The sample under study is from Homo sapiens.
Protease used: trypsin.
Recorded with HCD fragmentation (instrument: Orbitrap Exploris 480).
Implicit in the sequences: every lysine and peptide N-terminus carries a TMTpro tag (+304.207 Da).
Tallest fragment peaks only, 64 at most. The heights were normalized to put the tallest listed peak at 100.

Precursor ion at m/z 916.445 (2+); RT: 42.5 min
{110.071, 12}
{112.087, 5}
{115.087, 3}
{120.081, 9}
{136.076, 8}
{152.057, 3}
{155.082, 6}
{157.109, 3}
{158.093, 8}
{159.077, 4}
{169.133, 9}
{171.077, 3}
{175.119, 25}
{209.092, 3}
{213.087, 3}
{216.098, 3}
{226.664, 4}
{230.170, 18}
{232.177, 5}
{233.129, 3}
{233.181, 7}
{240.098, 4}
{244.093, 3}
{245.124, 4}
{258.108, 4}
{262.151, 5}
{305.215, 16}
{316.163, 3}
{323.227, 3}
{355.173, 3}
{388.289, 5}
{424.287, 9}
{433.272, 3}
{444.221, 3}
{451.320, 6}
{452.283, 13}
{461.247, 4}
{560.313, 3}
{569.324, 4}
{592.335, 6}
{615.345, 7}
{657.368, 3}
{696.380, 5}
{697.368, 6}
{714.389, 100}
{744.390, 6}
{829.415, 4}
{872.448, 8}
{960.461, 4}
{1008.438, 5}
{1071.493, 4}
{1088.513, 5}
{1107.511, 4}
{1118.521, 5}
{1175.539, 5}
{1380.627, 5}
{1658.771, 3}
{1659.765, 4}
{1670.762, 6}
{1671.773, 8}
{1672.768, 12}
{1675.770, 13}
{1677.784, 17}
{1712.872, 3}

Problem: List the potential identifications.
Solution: {"FYEQMN(deam)GPVAGASR": 0.99}

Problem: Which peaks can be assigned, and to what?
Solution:
112.087	imm(R-NH3)
120.081	imm(F)
136.076	imm(Y)
155.082	GP internal
157.109	y1-H2O
158.093	y1-NH3
159.077	AS internal
175.119	y1
216.098	GAS internal
240.098	EQ-H2O internal
245.124	y2-NH3
258.108	EQ internal
262.151	y2
305.215	whole tag
316.163	y3-NH3
424.287	a1
444.221	y5-NH3
452.283	b1
461.247	y5
560.313	y6
615.345	b2
657.368	y7
696.380	y8-H2O
697.368	y8-NH3
714.389	y8
744.390	b3
829.415	y9
872.448	b4
960.461	y10
1071.493	y11-NH3
1088.513	y11
1118.521	b6
1175.539	b7
1380.627	y13

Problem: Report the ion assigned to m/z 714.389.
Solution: Peak m/z 714.389 -> y8: the last 8 residues (GPVAGASR), charge 1+.